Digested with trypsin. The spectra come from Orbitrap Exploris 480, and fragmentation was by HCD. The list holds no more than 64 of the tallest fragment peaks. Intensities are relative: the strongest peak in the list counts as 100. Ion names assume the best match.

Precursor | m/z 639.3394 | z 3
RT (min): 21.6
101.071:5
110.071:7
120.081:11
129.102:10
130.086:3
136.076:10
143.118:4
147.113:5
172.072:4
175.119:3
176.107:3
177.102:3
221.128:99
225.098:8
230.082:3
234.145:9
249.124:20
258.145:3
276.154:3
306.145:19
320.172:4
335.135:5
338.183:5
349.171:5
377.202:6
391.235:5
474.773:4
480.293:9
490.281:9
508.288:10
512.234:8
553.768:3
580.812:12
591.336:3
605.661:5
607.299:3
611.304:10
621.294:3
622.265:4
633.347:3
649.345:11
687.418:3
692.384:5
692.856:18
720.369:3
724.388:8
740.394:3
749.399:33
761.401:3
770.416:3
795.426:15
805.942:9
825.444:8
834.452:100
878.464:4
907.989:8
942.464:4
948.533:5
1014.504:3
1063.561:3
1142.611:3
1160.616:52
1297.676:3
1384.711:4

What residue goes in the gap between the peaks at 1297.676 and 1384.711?
Gap 87.035: serine (S), residue mass 87.032.

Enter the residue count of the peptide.
18 amino acid residues.

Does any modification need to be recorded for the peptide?
Negative.

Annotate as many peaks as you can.
y1 +K = 147.113; y2 +E = 276.154; y3 +T = 377.202; y5 +TL = 591.336; y6 +T = 692.384; y9 +AGK = 948.533; y9²⁺ = 474.773; y10 +D = 1063.561; y11 +P = 1160.616; y11²⁺ = 580.812; y12 +H = 1297.676; y12²⁺ = 649.345; y13 +S = 1384.711; y13²⁺ = 692.856; y14²⁺ +I = 749.399; y15²⁺ +I = 805.942; y16²⁺ +G = 834.452; y17²⁺ +F = 907.989; y17³⁺ = 605.661; b2 +TF = 249.124; b3 +G = 306.145; b15²⁺ = 770.416; y1-H2O = 129.102; y1-NH3 = 130.086; y2-H2O = 258.145; y6-NH3²⁺ = 338.183; y11-H2O = 1142.611; y14-H2O²⁺ = 740.394; y16-H2O²⁺ = 825.444; b15-H2O²⁺ = 761.401; a2 = 221.128; precursor-H2O³⁺ = 633.347; internal SH = 225.098; Imm-H = 110.071; Imm-F = 120.081

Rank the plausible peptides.
TFGIISHPDAGKTTLTEK [fairly high, 90%]